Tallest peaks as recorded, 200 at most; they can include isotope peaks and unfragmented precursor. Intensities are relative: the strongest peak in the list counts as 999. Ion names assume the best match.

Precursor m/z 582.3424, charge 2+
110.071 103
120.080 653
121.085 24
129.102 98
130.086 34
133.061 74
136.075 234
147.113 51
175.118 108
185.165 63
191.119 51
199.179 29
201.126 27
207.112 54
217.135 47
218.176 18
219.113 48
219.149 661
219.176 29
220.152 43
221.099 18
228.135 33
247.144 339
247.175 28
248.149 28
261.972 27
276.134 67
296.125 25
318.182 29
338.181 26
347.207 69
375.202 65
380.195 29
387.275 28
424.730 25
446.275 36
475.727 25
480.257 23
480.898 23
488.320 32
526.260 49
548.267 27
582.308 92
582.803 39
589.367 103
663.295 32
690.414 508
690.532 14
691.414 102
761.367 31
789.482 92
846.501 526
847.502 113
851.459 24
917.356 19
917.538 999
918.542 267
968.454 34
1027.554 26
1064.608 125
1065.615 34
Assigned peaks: y_1 +R at 175.118, y_3 +VL at 387.275, y_4 +T at 488.320, y_5 +T at 589.367, y_6 +T at 690.414, y_7 +V at 789.482, y_8 +G at 846.501, y_9 +A at 917.538, y_10 +F at 1064.608, b_2 +VF at 247.144, b_3 +A at 318.182, b_4 +G at 375.202, a_2 at 219.149, a_4 at 347.207, int. FA-CO at 191.119, int. FA at 219.113, int. AGV at 228.135, int. FAG at 276.134, imm F at 120.080, imm F M+1 at 121.085, a_2 M+1 at 220.152, b_2 M+1 at 248.149, y_6 M+1 at 691.414, y_8 M+1 at 847.502, y_9 M+1 at 918.542, y_10 M+1 at 1065.615
Peptide: VFAGVTTTVLR
Assignment confidence: secure, 99%
Molecular formula: C53H90N14O15 | Monoisotopic mass: 1162.6710 Da | Mass error: -0.7 ppm | Intensity explained: 77% | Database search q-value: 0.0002 | Protein: Protein-glutamine gamma-glutamyltransferase K (TGM1, P22735) | Position in protein: 379-389 | Organism: Homo sapiens | Precursor neutral mass: 1162.670 Da | Stretches of unproven order: V9-L10

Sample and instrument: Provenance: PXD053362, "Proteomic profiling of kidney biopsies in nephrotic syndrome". Material from Homo sapiens was analysed. Sample details: material: laser-microdissected kidney biopsy tissue (FFPE); clinical group: idiopathic nephrotic syndrome. Digested with trypsin. Run on Orbitrap Exploris 480, fragmented with HCD.